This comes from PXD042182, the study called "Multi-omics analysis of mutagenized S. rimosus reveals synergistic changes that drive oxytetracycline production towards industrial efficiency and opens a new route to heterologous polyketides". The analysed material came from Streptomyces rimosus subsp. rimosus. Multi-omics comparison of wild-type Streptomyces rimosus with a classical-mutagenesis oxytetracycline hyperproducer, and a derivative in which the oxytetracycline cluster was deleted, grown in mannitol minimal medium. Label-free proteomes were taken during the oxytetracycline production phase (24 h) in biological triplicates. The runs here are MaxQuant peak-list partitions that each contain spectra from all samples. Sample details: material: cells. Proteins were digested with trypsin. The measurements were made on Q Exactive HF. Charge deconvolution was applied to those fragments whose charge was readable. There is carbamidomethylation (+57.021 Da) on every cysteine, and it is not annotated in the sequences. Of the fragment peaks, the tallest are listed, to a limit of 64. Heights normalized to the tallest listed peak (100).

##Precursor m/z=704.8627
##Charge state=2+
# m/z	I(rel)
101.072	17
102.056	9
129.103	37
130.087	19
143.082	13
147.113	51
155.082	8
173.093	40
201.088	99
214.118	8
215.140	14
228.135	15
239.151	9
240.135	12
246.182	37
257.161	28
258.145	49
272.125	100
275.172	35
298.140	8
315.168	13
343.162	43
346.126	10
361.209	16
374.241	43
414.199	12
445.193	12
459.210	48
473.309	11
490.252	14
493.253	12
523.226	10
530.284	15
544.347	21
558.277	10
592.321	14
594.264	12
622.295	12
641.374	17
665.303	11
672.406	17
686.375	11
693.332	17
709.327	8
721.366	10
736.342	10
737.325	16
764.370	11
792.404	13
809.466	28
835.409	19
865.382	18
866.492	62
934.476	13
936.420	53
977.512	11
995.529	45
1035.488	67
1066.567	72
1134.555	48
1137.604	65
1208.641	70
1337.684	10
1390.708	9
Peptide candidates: {"AEAAAEGHQAVVQK": "99%"}
Mods: none
Calculated monoisotopic mass: 1407.7106 Da
Share of listed intensity explained: 75%
Bonds covered: 13 of 13
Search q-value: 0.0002
Species: Streptomyces rimosus
Measured neutral mass: 1407.711 Da
Residues the ladder does not order: none
Identified fragments:
- immonium Q, 101.072
- immonium E, 102.056
- y1-H2O+, 129.103
- y1-NH3+, 130.087
- int(AA), 143.082
- y1+, 147.113
- a2+, 173.093
- b2+, 201.088
- int(AAA), 214.118
- int(VQ), 228.135
- y2-H2O+, 257.161
- y2-NH3+, 258.145
- b3+, 272.125
- y2+, 275.172
- a4+, 315.168
- b4+, 343.162
- y3+, 374.241
- b5+, 414.199
- y4+, 473.309
- y5+, 544.347
- y6+, 672.406
- a8+, 709.327
- b8+, 737.325
- y7+, 809.466
- b9+, 865.382
- y8+, 866.492
- b10+, 936.420
- y9-H2O+, 977.512
- y9+, 995.529
- b11+, 1035.488
- y10+, 1066.567
- b12+, 1134.555
- y11+, 1137.604
- y12+, 1208.641
- y13+, 1337.684